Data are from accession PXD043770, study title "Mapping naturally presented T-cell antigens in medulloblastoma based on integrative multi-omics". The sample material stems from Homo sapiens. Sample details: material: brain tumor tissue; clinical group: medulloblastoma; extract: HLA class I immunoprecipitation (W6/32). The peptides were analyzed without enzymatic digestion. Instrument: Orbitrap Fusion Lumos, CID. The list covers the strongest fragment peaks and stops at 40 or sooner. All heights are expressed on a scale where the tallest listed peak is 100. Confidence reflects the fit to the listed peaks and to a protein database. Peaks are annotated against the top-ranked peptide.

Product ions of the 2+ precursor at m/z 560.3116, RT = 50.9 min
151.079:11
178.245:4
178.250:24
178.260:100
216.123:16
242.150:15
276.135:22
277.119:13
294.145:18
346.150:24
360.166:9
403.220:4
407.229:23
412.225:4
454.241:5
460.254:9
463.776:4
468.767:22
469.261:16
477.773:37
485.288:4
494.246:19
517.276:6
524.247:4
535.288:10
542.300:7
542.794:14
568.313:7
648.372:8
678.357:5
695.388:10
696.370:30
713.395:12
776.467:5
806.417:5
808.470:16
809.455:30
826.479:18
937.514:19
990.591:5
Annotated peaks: internal LQ 242.15, y2-H2O 276.14, y2-NH3 277.12, y2 294.15, y3 407.23, b4-H2O 454.24, b8-H2O++ 468.77, b8-NH3++ 469.26, b8++ 477.77, y4-H2O 517.28, y4 535.29, b5-NH3 568.31, y5 648.37, b6-H2O 695.39, b6-NH3 696.37, b6 713.40, y6 776.47, b7-H2O 808.47, b7-NH3 809.46, b7 826.48, b8-NH3 937.51
Assignment: QSQKLQIQF
Chance of being right: 0.99
Modifications: none | Molecular formula: C50H82N14O15 | Precursor mass error: +0.2 ppm | Backbone bonds with an ion: 6 of 8 | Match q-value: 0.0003